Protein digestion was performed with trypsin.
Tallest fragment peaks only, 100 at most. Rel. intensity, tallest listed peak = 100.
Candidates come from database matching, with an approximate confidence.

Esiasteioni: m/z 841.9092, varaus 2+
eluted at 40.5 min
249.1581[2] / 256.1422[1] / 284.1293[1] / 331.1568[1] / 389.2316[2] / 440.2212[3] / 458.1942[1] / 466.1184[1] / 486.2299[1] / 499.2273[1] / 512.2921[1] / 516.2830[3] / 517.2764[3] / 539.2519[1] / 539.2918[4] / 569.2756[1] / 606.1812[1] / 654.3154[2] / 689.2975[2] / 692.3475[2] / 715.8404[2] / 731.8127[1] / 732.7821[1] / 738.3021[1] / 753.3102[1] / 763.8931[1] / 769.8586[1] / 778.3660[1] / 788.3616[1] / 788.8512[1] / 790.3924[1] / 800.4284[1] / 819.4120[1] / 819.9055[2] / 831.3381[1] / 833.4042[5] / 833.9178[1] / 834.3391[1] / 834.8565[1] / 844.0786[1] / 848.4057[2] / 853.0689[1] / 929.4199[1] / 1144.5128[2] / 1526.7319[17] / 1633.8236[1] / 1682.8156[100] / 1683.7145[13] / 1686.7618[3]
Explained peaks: y4 516.2830; y7 800.4284; y10 1144.5128; y13 1526.7319; b3 440.2212; b4 539.2918; b5 654.3154; precursor-NH3++ 833.4042; precursor 1682.8156
Suggested sequence: (+57.02)-VPWVDDNGQVQVNR, about even, 40% or something unlisted, about even, 60%
Neutral mass: 1681.804 Da